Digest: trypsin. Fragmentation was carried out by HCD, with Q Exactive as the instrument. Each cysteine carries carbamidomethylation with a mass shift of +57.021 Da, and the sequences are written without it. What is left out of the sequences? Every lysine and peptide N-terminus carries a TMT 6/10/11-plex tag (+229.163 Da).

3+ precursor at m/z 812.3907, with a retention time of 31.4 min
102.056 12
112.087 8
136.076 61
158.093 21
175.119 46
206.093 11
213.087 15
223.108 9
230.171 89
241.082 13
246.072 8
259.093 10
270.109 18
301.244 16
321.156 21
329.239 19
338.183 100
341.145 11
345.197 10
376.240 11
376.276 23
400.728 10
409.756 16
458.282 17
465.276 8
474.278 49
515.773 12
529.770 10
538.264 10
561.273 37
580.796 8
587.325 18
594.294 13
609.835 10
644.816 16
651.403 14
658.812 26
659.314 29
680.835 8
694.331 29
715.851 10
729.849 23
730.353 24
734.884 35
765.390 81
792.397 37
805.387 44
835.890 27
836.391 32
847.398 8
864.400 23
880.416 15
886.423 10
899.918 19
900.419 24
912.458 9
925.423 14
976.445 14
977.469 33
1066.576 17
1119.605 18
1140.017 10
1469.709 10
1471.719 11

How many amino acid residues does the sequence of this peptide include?
Length: 20 residues.

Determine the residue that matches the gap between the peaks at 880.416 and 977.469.
The residue mass of proline (P) is 97.053, which matches the gap of 97.053.

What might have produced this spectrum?
VEEGREEEEAAPDGAVAEYR
Match probability: 99%

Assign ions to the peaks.
imm E at 102.056 | imm R-NH3 at 112.087 | imm Y at 136.076 | y1-NH3 at 158.093 | y1 at 175.119 | int(PD) at 213.087 | whole tag at 230.171 | int(EE-H2O) at 241.082 | int(EE) at 259.093 | int(PDG) at 270.109 | a1 at 301.244 | y2-NH3 at 321.156 | b1 at 329.239 | y2 at 338.183 | int(APDG) at 341.145 | b5(2+) at 400.728 | b2 at 458.282 | b7(2+) at 529.770 | y4 at 538.264 | b3 at 587.325 | b8(2+) at 594.294 | b9(2+) at 658.812 | b9(2+)+i at 659.314 | b10(2+) at 694.331 | b11(2+) at 729.849 | b11(2+)+i at 730.353 | y7 at 765.390 | b13(2+) at 835.890 | b13(2+)+i at 836.391 | b14(2+) at 864.400 | y8 at 880.416 | b15(2+) at 899.918 | b15(2+)+i at 900.419 | b6-NH3 at 912.458 | y9 at 977.469

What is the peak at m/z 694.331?
Peak m/z 694.331 -> b10(2+): the first 10 residues (VEEGREEEEA), charge 2+.

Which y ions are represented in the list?
y1, y2, y4, y7, y8 and y9.

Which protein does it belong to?
Spliceosome-associated protein CWC27 homolog (Cwc27, Q3TKY6), residues 339 to 358.

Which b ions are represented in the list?
b1, b2, b3, b5, b7, b8, b9, b10, b11, b13, b14 and b15.